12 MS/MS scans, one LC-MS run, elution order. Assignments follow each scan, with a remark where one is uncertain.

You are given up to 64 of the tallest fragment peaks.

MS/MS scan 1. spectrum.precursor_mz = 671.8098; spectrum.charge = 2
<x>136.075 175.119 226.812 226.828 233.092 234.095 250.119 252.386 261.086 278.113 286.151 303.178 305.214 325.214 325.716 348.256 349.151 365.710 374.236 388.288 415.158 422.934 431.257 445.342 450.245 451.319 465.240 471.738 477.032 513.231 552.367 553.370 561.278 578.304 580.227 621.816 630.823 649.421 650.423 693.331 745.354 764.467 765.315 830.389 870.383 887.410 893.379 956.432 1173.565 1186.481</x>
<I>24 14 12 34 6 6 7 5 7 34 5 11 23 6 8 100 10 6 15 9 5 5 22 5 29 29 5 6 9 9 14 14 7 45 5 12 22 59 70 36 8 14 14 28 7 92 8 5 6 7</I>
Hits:
  (+304.21)-C(+47.98)GHDQFQR (0.90)
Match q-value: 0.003 | Stretches of unproven order: none
Peak annotations: y1 at 175.119; y2 at 303.178; y3 at 450.245; y4 at 578.304; y5 at 693.331; y6 at 830.389; y7 at 887.410; b2 at 513.231; b4 at 765.315; b5 at 893.379; y2-17 at 286.151; y4-17 at 561.278; y7-17 at 870.383; intact tag at 305.214

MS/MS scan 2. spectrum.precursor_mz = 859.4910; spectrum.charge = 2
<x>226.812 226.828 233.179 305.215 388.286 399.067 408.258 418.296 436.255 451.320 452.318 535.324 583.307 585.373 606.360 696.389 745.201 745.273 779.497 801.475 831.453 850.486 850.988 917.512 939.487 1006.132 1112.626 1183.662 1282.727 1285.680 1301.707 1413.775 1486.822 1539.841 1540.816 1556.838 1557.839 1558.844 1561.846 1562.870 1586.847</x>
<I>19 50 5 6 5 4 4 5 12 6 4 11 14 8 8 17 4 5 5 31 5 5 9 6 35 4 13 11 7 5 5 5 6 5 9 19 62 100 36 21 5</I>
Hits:
  (+304.21)-MVAPVDGTIGK(+304.21) with a sodium ion in place of a proton (+21.982 Da); the site is not settled (0.90)
Peak annotations: y1 at 451.320; y5 at 779.497; y8 at 1112.626; y9 at 1183.662; y10 at 1282.727; b1 at 436.255; b2 at 535.324; b3 at 606.360; b6 at 939.487; a1 at 408.258; parent-18^2 at 850.486; parent-17^2 at 850.988; intact tag at 305.215

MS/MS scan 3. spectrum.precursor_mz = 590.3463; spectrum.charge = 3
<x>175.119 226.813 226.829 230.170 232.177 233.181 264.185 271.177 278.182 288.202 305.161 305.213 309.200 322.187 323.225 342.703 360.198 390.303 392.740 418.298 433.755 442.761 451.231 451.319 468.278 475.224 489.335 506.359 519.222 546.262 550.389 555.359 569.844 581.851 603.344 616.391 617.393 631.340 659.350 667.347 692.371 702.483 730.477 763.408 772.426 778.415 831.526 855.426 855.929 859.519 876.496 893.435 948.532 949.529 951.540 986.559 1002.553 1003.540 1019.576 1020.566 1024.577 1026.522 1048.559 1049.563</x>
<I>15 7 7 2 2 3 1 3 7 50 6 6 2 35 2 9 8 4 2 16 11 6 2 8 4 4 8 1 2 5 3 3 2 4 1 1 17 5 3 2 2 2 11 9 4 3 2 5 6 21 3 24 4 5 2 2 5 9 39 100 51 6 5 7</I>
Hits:
  (+304.21)-IHEVTLILAN(+0.98)GQR (0.98)
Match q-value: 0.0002 | Stretches of unproven order: G11-Q12
Peak annotations: y1 at 175.119; y3 at 360.198; y4 at 475.224; y5 at 546.262; y6 at 659.350; y7 at 772.426; y9 at 986.559; b1 at 418.298; b2 at 555.359; b2^2 at 278.182; b3^2 at 342.703; b5^2 at 442.761; b5-18^2 at 433.755; a1 at 390.303; intact tag at 305.213

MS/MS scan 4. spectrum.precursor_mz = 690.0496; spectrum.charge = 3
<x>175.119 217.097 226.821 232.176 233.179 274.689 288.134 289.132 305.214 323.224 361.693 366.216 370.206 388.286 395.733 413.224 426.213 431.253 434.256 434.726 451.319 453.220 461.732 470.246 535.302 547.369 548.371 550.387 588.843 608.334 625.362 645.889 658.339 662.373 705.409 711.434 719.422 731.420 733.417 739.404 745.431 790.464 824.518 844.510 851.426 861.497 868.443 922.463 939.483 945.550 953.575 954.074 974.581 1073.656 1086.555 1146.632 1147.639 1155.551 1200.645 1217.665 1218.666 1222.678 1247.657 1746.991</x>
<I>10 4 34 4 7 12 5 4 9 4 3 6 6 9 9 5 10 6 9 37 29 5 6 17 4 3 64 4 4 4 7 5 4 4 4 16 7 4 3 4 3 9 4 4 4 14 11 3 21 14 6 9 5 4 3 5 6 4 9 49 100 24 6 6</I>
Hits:
  (+304.21)-RYN(+0.98)EAFSAIYPK(+304.21) (0.70)
  (+304.21)-R(+0.98)YNEAFSAIYPK(+304.21) (0.15)
Positional isomers that this scan does not fully resolve.
Peak annotations under the best match: y1 at 451.319; y2 at 548.371; y2^2 at 274.689; y3 at 711.434; y4 at 824.518; b3 at 739.404; b3^2 at 370.206; b4 at 868.443; b4^2 at 434.726; b5 at 939.483; b5^2 at 470.246; b6 at 1086.555; b3-17^2 at 361.693; b4-17 at 851.426; b4-17^2 at 426.213; b5-17 at 922.463; b5-17^2 at 461.732; intact tag at 305.214

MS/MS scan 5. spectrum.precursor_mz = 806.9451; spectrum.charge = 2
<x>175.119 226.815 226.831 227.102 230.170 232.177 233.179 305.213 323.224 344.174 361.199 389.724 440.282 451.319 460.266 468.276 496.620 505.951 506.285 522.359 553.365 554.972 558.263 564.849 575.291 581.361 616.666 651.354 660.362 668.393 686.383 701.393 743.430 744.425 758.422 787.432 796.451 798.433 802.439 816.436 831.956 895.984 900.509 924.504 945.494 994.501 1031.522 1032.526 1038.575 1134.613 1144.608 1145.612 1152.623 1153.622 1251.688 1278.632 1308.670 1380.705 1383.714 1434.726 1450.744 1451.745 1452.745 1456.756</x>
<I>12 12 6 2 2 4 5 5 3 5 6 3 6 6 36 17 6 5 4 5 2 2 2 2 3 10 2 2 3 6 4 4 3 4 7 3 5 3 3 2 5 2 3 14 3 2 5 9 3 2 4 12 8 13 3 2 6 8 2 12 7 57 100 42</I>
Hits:
  (+304.21)-YLSQQIDVWR with an M+1 precursor (0.99)
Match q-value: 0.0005 | Stretches of unproven order: none
Peak annotations: y1 at 175.119; y2 at 361.199; y3 at 460.266; y4 at 575.291; y6 at 816.436; y8 at 1031.522; y9 at 1144.608; b1 at 468.276; b2 at 581.361; b3 at 668.393; b4 at 796.451; b5 at 924.504; b7 at 1152.623; b8 at 1251.688; y2-17 at 344.174; y4-17 at 558.263; b7-18 at 1134.613; a1 at 440.282; a2 at 553.365; intact tag at 305.213; y8 iso1 at 1032.526; y9 iso1 at 1145.612; b7 iso1 at 1153.622

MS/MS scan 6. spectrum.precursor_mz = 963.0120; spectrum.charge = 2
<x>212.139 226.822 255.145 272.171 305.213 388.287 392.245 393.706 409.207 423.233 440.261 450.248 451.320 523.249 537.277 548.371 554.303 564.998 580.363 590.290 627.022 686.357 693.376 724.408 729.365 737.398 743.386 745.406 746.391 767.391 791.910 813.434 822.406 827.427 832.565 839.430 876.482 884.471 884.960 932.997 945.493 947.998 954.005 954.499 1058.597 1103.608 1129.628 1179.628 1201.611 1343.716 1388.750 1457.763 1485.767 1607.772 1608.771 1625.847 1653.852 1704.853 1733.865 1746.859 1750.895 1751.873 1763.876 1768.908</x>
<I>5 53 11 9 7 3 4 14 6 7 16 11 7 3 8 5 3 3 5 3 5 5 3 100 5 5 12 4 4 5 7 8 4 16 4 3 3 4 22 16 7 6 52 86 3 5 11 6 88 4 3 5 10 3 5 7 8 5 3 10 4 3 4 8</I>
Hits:
  (+304.21)-SLGQFNLDGINPAPR plus a sodium ion in place of a proton (+21.982 Da), site not determined (0.40)
Peak annotations: y2 at 272.171; y4 at 440.261; y5 at 554.303; y7 at 724.408; y14^2 at 767.391; b1 at 392.245; b8 at 1201.611; b11 at 1485.767; b13 at 1653.852; b14 at 1750.895; y2-17 at 255.145; y4-17 at 423.233; y5-17 at 537.277; b14-17 at 1733.865; a11 at 1457.763; a13 at 1625.847; parent-18^2 at 954.005; parent-17^2 at 954.499; intact tag at 305.213

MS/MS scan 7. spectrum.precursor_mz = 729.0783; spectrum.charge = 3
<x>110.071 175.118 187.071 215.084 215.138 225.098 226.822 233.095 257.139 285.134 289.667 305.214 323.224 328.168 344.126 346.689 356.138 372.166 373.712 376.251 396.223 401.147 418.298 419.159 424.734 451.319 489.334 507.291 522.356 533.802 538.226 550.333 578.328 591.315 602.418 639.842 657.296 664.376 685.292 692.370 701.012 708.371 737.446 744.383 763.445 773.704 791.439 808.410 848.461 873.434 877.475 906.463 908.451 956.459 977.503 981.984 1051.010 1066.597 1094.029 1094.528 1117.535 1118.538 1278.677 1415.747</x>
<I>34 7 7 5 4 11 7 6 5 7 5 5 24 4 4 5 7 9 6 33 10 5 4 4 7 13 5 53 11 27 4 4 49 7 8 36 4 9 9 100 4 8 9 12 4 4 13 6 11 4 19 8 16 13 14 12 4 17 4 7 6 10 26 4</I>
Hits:
  (+304.21)-LALC(+57.02)DIASGEISQAK(+304.21) with an M+1 precursor (0.85)
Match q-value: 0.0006 | Stretches of unproven order: C4-D5, I6-I11, S12-Q13
Peak annotations: y1 at 451.319; y2 at 522.356; y4 at 737.446; b1 at 418.298; b2 at 489.334; b3 at 602.418; b5 at 877.475; intact tag at 305.214

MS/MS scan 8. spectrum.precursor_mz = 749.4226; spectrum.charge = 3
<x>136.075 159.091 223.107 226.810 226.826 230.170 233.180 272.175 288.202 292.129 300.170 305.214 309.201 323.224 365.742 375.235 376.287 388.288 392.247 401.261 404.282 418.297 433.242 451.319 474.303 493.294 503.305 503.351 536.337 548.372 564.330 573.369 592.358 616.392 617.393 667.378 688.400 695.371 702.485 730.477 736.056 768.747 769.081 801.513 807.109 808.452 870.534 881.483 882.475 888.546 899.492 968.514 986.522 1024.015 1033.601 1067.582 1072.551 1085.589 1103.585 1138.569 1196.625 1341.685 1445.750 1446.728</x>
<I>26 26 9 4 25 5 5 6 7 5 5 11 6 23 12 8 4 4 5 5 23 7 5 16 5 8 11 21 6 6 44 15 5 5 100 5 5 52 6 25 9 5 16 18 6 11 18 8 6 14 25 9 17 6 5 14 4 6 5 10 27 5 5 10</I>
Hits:
  (+304.21)-VVNIAS(-18.01)YQVSPNDVVSIR (0.30)
  (+304.21)-VVNIASYQVS(-18.01)PNDVVSIR (0.20)
Positional isomers that this scan does not fully resolve.
Peak annotations under the best match: y2 at 288.202; y3 at 375.235; y4 at 474.303; y5 at 573.369; y6 at 688.400; y8 at 899.492; y9 at 986.522; y10 at 1085.589; b1 at 404.282; b2 at 503.351; b3 at 617.393; b4 at 730.477; b5 at 801.513; b6 at 870.534; b7 at 1033.601; y8-18 at 881.483; y8-17 at 882.475; y9-18 at 968.514; y10-18 at 1067.582; y11-17 at 1196.625; a1 at 376.287; a4 at 702.485; internal YQ at 292.129; Y immonium at 136.075; intact tag at 305.214

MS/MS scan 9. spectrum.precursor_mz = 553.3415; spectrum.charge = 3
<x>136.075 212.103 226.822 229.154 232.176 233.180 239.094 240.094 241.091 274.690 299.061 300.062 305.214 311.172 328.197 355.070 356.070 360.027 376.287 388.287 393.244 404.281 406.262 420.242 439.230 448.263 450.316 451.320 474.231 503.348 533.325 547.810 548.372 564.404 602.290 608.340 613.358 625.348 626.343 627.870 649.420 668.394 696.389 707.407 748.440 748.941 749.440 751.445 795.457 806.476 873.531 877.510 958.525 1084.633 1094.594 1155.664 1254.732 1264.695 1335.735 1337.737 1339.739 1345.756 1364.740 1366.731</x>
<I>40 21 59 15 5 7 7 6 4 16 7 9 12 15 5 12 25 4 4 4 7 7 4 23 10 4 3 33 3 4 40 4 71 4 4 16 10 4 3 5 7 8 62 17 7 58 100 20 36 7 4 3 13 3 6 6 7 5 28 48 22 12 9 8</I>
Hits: not identified

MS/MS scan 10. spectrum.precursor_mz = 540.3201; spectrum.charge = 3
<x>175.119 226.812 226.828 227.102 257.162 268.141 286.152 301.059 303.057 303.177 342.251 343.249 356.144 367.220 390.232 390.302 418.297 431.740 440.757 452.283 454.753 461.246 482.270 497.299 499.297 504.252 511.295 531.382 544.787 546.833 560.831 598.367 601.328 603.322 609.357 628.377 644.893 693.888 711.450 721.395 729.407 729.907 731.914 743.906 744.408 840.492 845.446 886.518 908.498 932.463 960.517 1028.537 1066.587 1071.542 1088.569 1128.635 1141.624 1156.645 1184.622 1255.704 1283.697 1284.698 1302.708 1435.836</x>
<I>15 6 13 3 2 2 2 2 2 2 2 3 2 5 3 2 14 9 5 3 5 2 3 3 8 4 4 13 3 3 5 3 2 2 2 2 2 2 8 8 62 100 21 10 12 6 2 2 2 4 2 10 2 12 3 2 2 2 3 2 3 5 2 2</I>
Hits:
  (+304.21)-LIPEELVPVQR plus a sodium ion in place of a proton (+21.982 Da), site not determined (0.90)
Peak annotations: y1 at 175.119; y2 at 303.177; y4 at 499.297; y5 at 598.367; y6 at 711.450; y7 at 840.492; y9 at 1088.569; y9^2 at 544.787; y10^2 at 601.328; b1 at 418.297; b2 at 531.382; b5 at 908.498; y2-17 at 286.152; y4-17 at 482.270; y9-17 at 1071.542; y10-17 at 1184.622; a1 at 390.302

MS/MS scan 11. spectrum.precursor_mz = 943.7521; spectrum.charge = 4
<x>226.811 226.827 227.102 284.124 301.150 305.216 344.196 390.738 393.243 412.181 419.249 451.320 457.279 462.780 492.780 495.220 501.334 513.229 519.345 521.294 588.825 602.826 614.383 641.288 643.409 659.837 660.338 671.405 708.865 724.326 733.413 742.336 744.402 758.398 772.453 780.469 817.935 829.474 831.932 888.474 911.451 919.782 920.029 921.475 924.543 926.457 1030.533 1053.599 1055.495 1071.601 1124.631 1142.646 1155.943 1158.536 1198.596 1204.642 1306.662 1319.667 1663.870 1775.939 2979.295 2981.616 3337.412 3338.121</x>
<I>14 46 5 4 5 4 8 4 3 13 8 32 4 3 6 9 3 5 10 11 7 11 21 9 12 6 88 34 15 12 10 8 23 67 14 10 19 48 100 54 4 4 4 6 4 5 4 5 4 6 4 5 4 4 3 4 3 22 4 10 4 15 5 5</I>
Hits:
  (+304.21)-PAGLHGFGYDPVFIPEGQTQTLAELGTGYK(+304.21) (0.99)
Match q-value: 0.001 | Stretches of unproven order: P1-L4, P15-L22, E24-L25
Peak annotations: y1 at 451.320; y2 at 614.383; y3 at 671.405; y4 at 772.453; y5 at 829.474; y7 at 1071.601; y8 at 1142.646; b4 at 643.409; b5 at 780.469; b5^2 at 390.738; b6^2 at 419.249; b7^2 at 492.780; b8^2 at 521.294; b9 at 1204.642; b9^2 at 602.826; b10 at 1319.667; b10^2 at 660.338; b11^2 at 708.865; b12^2 at 758.398; b13^2 at 831.932; b14 at 1775.939; b14^2 at 888.474; y6-18 at 924.543; y6-18^2 at 462.780; y7-18 at 1053.599; y8-18 at 1124.631; internal PE at 227.102; internal PEG at 284.124; internal PVF at 344.196; internal PEGQ at 412.181; internal PVFI at 457.279; internal PEGQT at 513.229; internal PEGQTQ at 641.288; intact tag at 305.216

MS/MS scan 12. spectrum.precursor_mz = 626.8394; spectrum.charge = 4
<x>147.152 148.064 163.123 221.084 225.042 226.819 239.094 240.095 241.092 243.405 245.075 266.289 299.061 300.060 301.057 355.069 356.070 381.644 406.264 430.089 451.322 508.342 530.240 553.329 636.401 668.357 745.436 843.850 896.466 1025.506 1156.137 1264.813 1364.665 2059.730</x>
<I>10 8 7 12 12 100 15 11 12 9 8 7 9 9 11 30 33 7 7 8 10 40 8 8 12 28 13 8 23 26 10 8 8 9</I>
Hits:
  (+304.21)-TFDLDELVTTLSGGN(+0.98)GAGK(+304.21) (0.90)
Stretches of unproven order: L4-D5, L7-N15, G16-A17
Peak annotations: y1 at 451.322; y2 at 508.342; y4 at 636.401; b1 at 406.264; b2 at 553.329; b3 at 668.357; b5 at 896.466; b6 at 1025.506

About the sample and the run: enzyme=trypsin. Analysis was carried out on Orbitrap Fusion Lumos.